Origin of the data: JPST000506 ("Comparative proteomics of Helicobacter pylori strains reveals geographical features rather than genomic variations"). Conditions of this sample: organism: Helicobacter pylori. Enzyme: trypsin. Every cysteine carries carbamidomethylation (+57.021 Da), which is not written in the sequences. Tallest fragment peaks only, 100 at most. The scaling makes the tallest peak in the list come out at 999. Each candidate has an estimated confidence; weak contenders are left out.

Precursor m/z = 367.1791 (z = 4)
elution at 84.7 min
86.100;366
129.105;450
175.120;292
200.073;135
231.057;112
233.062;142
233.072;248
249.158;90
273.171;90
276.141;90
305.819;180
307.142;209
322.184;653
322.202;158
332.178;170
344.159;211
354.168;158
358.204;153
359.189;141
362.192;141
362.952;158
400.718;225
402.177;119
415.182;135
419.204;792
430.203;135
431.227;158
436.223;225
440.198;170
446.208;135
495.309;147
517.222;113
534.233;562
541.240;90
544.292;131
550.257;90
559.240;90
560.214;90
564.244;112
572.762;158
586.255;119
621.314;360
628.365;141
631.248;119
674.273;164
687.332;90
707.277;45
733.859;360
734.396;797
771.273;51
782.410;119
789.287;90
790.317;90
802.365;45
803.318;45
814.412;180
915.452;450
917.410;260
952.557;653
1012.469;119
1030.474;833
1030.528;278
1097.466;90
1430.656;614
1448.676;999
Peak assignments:
175.120: y1
305.819: b8(3+)
322.184: y2
344.159: b9(3+)
400.718: b7(2+)
419.204: y3-17
436.223: y3
534.233: y4-17
564.244: b10-17(2+)
572.762: b10(2+)
628.365: b5
782.410: b7-18
915.452: b8
1012.469: b9-18
1030.474: b9
Top hit: LKEEKGDN(deam)DNFR
Match probability: 0.65
Other contenders: LKEEKGDNDN(deam)FR - 0.15